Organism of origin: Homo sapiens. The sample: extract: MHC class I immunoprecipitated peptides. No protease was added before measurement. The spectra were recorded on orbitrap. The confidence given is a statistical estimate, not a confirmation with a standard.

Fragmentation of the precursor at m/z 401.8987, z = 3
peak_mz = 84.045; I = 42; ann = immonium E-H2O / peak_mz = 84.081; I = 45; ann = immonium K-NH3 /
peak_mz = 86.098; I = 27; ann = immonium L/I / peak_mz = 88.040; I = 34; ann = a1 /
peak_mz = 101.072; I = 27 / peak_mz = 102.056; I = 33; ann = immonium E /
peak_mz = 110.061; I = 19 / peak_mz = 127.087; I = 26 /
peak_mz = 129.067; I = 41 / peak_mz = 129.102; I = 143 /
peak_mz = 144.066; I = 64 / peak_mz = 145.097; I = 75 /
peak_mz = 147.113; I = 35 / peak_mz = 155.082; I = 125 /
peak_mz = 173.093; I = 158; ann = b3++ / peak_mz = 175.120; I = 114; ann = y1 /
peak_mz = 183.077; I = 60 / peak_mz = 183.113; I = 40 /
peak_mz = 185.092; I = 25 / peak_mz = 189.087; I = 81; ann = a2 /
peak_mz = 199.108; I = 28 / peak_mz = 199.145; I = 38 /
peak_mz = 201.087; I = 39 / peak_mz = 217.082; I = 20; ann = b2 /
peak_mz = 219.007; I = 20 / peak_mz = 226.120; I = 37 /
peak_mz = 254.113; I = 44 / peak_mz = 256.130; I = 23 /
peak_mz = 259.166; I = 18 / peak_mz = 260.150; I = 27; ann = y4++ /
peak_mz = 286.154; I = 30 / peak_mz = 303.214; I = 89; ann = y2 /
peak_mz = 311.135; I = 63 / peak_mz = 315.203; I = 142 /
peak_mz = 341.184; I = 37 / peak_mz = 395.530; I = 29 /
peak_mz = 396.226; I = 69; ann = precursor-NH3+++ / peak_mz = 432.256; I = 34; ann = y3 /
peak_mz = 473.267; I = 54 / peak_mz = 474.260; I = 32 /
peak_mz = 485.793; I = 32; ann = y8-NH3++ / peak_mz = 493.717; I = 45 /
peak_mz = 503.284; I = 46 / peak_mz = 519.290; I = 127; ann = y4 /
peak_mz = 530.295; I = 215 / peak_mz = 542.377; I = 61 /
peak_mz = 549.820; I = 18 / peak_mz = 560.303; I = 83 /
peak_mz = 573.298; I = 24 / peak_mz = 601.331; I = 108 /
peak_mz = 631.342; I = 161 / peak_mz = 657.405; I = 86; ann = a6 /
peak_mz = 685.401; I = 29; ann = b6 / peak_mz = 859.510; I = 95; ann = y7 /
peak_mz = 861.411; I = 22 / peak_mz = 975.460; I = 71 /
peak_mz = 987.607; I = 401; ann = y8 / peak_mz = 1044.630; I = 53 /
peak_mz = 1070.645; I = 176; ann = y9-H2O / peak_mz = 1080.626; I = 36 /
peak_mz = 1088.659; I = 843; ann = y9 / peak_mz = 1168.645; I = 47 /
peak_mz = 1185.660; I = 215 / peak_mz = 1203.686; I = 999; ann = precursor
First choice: DTKRALSEKR
P(correct): 99%
Modifications: none
Formula: C49H90N18O17
Calculated monoisotopic mass: 1202.6731 Da
Mass error: +0.9 ppm
Share of listed intensity explained: 59%
Bonds covered: 7 of 9
Taxon: Homo sapiens